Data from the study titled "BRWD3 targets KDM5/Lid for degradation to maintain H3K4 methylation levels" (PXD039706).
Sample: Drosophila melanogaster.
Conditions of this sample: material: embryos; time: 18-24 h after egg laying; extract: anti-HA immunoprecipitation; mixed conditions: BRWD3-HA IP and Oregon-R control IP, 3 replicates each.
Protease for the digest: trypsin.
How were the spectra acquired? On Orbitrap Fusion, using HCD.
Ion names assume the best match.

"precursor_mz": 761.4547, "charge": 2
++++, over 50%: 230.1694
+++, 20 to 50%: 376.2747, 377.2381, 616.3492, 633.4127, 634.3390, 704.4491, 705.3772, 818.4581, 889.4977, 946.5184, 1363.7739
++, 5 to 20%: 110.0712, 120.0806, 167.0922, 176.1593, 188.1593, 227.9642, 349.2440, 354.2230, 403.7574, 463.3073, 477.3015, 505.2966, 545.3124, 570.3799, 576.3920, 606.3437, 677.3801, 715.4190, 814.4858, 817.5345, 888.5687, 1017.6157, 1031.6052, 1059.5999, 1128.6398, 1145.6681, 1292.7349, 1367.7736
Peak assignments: 376.2747 (y(1) +K(tmt)) | 463.3073 (y(2) +S) | 576.3920 (y(3) +L) | 633.4127 (y(4) +G) | 704.4491 (y(5) +A) | 817.5345 (y(6) +L) | 888.5687 (y(7) +A) | 1017.6157 (y(8) +E) | 1145.6681 (y(9) +Q) | 377.2381 (b(1) +(tmt)-F) | 505.2966 (b(2) +Q) | 634.3390 (b(3) +E) | 705.3772 (b(4) +A) | 818.4581 (b(5) +L) | 889.4977 (b(6) +A) | 946.5184 (b(7) +G) | 1059.5999 (b(8) +L) | 349.2440 (a(1)) | 477.3015 (a(2)) | 606.3437 (a(3)) | 677.3801 (a(4)) | 1031.6052 (a(8)) | 120.0806 (immonium F) | 230.1694 (intact tag)
Potential peptides:
1. (tmt)-FQEALAGLSK(tmt) (prob. 99%)
Mods: a TMT 6/10/11-plex tag on the N-terminus and a TMT 6/10/11-plex tag on K10
Elemental formula: C64[13C]8H118N14[15N]2O19
Bond coverage: 9 of 9
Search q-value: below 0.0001
From protein: Short stop, isoform H (shot, A1Z9J3)
Organism: Drosophila melanogaster